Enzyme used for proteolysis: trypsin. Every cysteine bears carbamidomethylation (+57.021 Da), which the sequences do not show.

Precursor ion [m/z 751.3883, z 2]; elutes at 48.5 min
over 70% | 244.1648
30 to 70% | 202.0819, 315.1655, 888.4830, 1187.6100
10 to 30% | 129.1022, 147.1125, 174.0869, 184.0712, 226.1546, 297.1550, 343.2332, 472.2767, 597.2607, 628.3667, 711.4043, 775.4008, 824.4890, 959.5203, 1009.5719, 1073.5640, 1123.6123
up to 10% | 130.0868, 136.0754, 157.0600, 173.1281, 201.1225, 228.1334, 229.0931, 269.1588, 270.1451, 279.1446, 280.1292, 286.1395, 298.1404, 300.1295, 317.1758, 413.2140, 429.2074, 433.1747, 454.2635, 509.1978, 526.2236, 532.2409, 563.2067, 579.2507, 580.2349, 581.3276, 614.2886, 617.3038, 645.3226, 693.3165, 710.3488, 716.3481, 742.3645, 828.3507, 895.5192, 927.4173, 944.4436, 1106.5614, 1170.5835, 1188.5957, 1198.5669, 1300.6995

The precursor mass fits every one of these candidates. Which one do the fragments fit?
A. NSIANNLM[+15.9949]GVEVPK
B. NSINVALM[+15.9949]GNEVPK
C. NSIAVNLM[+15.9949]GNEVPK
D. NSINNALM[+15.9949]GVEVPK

Which one? D, NSINNALM[+15.9949]GVEVPK.

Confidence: near certain, 99%
Identified fragments: 129.1022 -> y1-H2O | 130.0868 -> y1-NH3 | 147.1125 -> y1 | 173.1281 -> SI-CO internal | 174.0869 -> a2 | 184.0712 -> b2-H2O | 201.1225 -> SI internal | 202.0819 -> b2 | 226.1546 -> y2-H2O | 228.1334 -> IN internal | 229.0931 -> NN internal | 244.1648 -> y2 | 286.1395 -> GVE internal | 297.1550 -> b3-H2O | 298.1404 -> b3-NH3 | 300.1295 -> NNA internal | 315.1655 -> b3 | 343.2332 -> y3 | 413.2140 -> INNA internal | 429.2074 -> b4 | 433.1747 -> M[+15.9949]GVE internal | 454.2635 -> y4-H2O | 472.2767 -> y4 | 526.2236 -> b5-NH3 | 597.2607 -> b6-NH3 | 614.2886 -> b6 | 628.3667 -> y6 | 710.3488 -> b7-NH3 | 711.4043 -> y7-CH4SO | 775.4008 -> y7 | 824.4890 -> y8-CH4SO | 888.4830 -> y8 | 895.5192 -> y9-CH4SO | 959.5203 -> y9 | 1009.5719 -> y10-CH4SO | 1073.5640 -> y10 | 1123.6123 -> y11-CH4SO | 1170.5835 -> y11-NH3 | 1187.6100 -> y11 | 1300.6995 -> y12